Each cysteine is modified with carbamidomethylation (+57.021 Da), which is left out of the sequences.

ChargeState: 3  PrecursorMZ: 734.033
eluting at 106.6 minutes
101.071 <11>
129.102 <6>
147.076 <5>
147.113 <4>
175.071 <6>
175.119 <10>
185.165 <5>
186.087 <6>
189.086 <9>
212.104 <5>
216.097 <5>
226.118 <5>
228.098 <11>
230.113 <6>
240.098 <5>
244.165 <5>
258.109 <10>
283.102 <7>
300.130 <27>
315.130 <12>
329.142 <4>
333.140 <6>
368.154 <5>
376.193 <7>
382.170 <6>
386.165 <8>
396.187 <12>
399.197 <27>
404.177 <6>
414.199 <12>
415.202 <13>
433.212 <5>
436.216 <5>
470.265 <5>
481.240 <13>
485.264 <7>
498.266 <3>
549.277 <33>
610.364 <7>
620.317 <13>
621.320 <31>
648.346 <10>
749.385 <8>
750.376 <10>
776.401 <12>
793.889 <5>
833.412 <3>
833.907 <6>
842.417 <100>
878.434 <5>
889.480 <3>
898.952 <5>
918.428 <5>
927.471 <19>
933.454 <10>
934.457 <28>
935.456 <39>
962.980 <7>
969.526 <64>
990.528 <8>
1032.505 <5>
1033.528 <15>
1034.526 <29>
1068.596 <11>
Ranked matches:
* SSTAGIPSEESSTAREPPLQR 90%
Monoisotopic mass: 2199.0768 Da
Cleavages seen: 9 of 20
Stretches of unproven order: E9-E16, P17-Q20
Fragment ions: imm. Q at 101.07; a2 at 147.08; b2 at 175.07; y1 at 175.12; internal TAG-H2O at 212.10; internal TAG at 230.11; b3-H2O at 258.11; b4-H2O at 329.14; b5-H2O at 386.17; b5 at 404.18; y5 at 610.36; y13^2 at 750.38; y14^2 at 793.89; y15-H2O^2 at 833.41; y15-NH3^2 at 833.91; y15^2 at 842.42; y16^2 at 898.95; y17^2 at 927.47; y18^2 at 962.98
Likely interfering peptide: NGQVVPGYGHAVLR [z=2] - b3 at 300.13; b4 at 399.20; b5 at 498.27; y9 at 969.53; y10 at 1068.60

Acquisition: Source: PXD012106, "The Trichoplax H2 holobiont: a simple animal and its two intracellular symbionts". Taxon: Trichoplax sp. H2. Conditions of this sample: material: whole animals. Peptides were generated by digestion with trypsin. Fragment spectra were generated by HCD and measured on Q Exactive.